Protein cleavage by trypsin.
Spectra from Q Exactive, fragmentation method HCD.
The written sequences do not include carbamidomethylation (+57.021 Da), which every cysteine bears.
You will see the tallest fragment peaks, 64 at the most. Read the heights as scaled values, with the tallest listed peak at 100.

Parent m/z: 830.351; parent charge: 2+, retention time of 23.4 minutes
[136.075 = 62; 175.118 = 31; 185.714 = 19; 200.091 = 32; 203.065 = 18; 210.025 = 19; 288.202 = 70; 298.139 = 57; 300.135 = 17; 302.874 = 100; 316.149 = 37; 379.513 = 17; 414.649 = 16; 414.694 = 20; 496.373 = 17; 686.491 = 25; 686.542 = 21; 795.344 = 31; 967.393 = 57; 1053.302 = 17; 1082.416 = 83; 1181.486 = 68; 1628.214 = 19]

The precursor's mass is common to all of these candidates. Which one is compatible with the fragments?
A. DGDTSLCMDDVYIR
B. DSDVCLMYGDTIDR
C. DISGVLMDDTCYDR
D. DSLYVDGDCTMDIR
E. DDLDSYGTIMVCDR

The answer is D, DSLYVDGDCTMDIR. b and y ions matched in the spectrum: 2 for A, 2 for B, 2 for C, 8 for D and 1 for E.

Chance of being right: 99%
Assignments: y1 = 175.12, y2 = 288.20, y6 = 795.34, y8 = 967.39, y9 = 1082.42, y10 = 1181.49, b2 = 203.07, b3 = 316.15, b3-H2O = 298.14, Imm-Y = 136.08